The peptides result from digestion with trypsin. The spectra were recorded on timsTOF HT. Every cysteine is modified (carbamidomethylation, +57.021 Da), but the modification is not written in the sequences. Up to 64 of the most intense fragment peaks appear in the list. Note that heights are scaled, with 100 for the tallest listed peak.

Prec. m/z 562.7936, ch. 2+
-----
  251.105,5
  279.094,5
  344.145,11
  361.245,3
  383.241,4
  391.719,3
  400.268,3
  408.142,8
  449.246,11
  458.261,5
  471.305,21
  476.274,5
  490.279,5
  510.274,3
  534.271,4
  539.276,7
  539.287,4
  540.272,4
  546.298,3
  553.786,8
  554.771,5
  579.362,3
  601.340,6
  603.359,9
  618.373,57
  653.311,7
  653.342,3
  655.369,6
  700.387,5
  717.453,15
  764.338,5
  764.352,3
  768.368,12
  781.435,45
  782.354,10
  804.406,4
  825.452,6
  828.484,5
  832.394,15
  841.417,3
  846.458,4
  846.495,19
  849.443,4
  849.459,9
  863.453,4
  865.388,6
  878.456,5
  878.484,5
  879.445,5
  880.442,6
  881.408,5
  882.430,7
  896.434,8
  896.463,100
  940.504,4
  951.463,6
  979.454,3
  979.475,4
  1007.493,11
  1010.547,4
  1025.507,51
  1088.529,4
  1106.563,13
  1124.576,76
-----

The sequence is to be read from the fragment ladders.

The precursor ion (m/z 562.7936, charge 2+) has a neutral mass of 1123.573 Da.

Take water plus a proton (19.018) as the start and read the y series from the C-terminus:
y ion 400.268: +381.250 = a gap (residues unknown)
y ion 471.305: +71.037 = A
y ion 618.373: +147.068 = F
y ion 781.435: +163.062 = Y
y ion 896.463: +115.028 = D
y ion 1025.507: +129.044 = E
MH+ - last y ion: 99.07 = V

Reading the b ions from the N-terminus, with a proton (1.007) as the start:
b ion 344.145: +343.138 = a gap (residues unknown)
b ion 881.408: +537.263 = a gap (residues unknown)
Spacing between the final b ion and MH+ minus water: 225.16 = a gap that may be K + P (this step gives no order)

The complement of y 400.268 lies 156.09 from b 881.408: R

So far the sequence reads VEDYFAR{225.16}, with masses in place of the unread parts.

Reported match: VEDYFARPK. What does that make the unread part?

PK accounts for the 225.16 gap (calc. 225.148).
Total: 1123.566 Da calculated, 1123.573 Da from the precursor.

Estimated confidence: 0.99
Fragment ions: 344.15 b3, 383.24 y3-NH3, 400.27 y3, 408.14 int EDY, 471.31 y4, 553.79 precursor-H2O++, 601.34 y5-NH3, 618.37 y5, 781.44 y6, 878.46 y7-H2O, 879.45 y7-NH3, 881.41 b7, 896.46 y7, 1007.49 y8-H2O, 1025.51 y8, 1124.58 precursor